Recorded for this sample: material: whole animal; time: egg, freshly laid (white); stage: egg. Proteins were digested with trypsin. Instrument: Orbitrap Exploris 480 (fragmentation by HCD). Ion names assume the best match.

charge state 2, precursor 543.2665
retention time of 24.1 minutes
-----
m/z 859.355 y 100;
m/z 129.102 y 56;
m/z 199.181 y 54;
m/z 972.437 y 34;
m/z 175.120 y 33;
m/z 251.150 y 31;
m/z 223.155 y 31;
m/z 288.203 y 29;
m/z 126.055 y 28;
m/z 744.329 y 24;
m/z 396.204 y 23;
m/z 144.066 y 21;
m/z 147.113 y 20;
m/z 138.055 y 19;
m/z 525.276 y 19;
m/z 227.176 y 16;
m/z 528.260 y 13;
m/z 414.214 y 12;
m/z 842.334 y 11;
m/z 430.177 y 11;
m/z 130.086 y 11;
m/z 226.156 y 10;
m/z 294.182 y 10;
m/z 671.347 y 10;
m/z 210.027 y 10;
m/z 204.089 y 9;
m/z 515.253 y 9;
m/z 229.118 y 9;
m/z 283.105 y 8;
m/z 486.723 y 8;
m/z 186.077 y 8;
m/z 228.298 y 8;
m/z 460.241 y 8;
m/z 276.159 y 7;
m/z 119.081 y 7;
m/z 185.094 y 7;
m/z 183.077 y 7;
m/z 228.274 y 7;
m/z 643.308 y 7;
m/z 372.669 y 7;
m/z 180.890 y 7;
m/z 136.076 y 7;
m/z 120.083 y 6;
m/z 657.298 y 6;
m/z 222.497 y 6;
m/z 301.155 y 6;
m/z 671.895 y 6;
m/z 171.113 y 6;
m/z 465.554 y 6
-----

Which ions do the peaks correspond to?
175.120 (y1+), 528.260 (y4+), 657.298 (y5+), 744.329 (y6+), 372.669 (y6++), 859.355 (y7+), 430.177 (y7++), 972.437 (y8+), 486.723 (y8++), 227.176 (b2+), 842.334 (y7-NH3+), 199.181 (a2+)

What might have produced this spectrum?
ILDSESHER - 99%

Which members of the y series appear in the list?
y1, y4, y5, y6, y7 and y8.

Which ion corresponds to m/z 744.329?
At m/z 744.329 the ion is y6+, which denotes the last 6 residues (SESHER), charge 1+.

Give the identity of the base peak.
The signal at m/z 859.355 corresponds to y7+, namely the last 7 residues (DSESHER), charge 1+.

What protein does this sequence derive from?
TOG domain-containing protein (A0A8R2LZP2), residues 393 to 401.